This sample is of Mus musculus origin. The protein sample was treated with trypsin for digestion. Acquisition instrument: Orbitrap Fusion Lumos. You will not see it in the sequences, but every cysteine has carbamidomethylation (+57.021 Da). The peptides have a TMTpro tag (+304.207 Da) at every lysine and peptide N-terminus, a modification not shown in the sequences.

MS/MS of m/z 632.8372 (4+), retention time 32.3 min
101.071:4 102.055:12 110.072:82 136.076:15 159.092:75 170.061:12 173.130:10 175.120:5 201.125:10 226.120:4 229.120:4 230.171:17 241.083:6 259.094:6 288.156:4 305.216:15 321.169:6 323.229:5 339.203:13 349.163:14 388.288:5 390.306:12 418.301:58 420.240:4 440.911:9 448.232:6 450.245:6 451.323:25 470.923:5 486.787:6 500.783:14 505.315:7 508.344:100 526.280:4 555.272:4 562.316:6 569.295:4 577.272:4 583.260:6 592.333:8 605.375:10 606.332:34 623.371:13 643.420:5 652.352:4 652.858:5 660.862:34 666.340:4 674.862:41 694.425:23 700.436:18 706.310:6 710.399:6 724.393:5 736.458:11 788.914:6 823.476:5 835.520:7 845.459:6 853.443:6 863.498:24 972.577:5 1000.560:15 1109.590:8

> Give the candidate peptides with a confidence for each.
LPQGYHPNHVEEEWGK, 0.99

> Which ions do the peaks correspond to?
451.323 -> y1, 508.344 -> y2, 694.425 -> y3, 823.476 -> y4, 418.301 -> b1, 643.420 -> b3, 700.436 -> b4, 863.498 -> b5, 1000.560 -> b6, 500.783 -> b6++, 606.332 -> b8++, 674.862 -> b9++, 450.245 -> b9+++, 724.393 -> b10++, 788.914 -> b11++, 526.280 -> b11+++, 853.443 -> b12++, 569.295 -> b12+++, 339.203 -> y3-NH3++, 390.306 -> a1, 201.125 -> internal VE-CO, 226.120 -> internal PQ, 229.120 -> internal VE, 241.083 -> internal EE-H2O, 259.094 -> internal EE, 349.163 -> internal HPN, 448.232 -> internal PNHV, 577.272 -> internal PNHVE, 101.071 -> imm(Q), 102.055 -> imm(E), 110.072 -> imm(H), 136.076 -> imm(Y), 159.092 -> imm(W), 305.216 -> whole tag

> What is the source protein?
Microtubule-actin cross-linking factor 1, isoforms 1/2/3/4 (Macf1, Q9QXZ0), residues 392 to 407.

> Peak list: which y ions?
y1, y2, y3 and y4.